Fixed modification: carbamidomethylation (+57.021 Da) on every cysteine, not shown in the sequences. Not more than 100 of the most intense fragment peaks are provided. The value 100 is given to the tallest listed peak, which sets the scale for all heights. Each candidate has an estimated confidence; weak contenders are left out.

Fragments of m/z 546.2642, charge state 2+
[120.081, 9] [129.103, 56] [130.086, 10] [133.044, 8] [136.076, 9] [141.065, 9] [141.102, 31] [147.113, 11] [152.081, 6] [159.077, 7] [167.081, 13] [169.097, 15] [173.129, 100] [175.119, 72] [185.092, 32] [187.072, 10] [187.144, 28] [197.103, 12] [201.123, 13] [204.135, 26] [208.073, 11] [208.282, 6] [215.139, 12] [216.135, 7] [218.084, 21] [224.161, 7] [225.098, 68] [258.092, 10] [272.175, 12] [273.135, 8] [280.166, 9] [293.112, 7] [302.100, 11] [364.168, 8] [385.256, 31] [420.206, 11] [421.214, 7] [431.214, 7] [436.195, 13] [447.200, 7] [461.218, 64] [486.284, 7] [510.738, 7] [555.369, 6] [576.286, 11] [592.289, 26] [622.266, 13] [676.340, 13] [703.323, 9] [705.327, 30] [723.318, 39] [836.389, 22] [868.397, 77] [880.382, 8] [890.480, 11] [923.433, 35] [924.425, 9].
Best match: APSLTSDSEGK
Confidence in the match: 99%
Modified residues: none
Elemental formula: C44H74N12O20
Error: -0.4 ppm
Intensity explained: 24%
Backbone bonds with an ion: 8 of 10
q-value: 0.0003
Protein match: Protein transport protein Sec16A (Sec16a, E9QAT4)
Neutral mass: 1090.514 Da
Fragment matches: y1-18 (129.103) | y1-17 (130.086) | a2 (141.102) | y1 (147.113) | b2 (169.097) | y2 (204.135) | y4 (420.206) | y10^2+ (510.738) | y6 (622.266) | y7 (723.318) | y8 (836.389) | y9 (923.433)

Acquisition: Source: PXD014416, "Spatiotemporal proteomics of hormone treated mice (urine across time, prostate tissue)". Taxon: Mus musculus. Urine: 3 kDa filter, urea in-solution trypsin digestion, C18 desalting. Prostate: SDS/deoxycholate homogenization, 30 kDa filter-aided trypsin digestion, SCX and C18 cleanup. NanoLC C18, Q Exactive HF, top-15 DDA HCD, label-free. Sample conditions: material: prostate; treatment: untreated; time: 8 weeks. Digestion: trypsin. How were the ions fragmented? By HCD.